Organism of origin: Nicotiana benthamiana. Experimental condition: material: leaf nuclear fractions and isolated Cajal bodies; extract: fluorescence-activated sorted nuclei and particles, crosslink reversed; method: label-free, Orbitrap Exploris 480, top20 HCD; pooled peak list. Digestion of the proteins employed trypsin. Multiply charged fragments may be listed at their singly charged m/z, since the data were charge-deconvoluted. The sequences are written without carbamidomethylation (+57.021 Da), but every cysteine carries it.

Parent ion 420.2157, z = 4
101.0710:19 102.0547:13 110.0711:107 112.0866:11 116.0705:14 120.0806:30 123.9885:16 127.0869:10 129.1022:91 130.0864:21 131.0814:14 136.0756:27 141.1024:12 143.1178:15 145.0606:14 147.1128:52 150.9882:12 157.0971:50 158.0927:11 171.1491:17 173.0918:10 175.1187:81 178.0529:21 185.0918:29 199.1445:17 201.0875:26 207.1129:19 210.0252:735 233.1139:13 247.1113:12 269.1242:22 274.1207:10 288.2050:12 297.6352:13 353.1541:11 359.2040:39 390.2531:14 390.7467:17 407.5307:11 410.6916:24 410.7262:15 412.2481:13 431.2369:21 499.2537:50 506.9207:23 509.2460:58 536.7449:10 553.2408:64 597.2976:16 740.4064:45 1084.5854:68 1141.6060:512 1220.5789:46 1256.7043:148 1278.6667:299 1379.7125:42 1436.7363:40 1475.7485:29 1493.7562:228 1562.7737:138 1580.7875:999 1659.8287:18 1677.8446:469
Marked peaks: 110.0711 (immonium H) | 112.0866 (immonium R-NH3) | 145.0606 (internal-SG) | 157.0971 (a2) | 158.0927 (y1-NH3) | 175.1187 (y1) | 185.0918 (b2) | 269.1242 (b6++) | 297.6352 (b7++) | 353.1541 (internal-GGTH) | 359.2040 (y3) | 407.5307 (b13+++) | 509.2460 (b11-H2O++) | 740.4064 (y7) | 1084.5854 (y10) | 1141.6060 (y11) | 1220.5789 (b13) | 1278.6667 (y12) | 1379.7125 (y13) | 1436.7363 (y14) | 1475.7485 (y15-H2O) | 1493.7562 (y15) | 1562.7737 (y16-H2O) | 1580.7875 (y16) | 1677.8446 (p)
Potential peptides:
1. PSGGTHGSTRPANVPSR, 99%
Calculated mass: 1676.8343 Da; Precursor error: -0.3 ppm; Explained intensity: 67%; Bond coverage: 11 of 16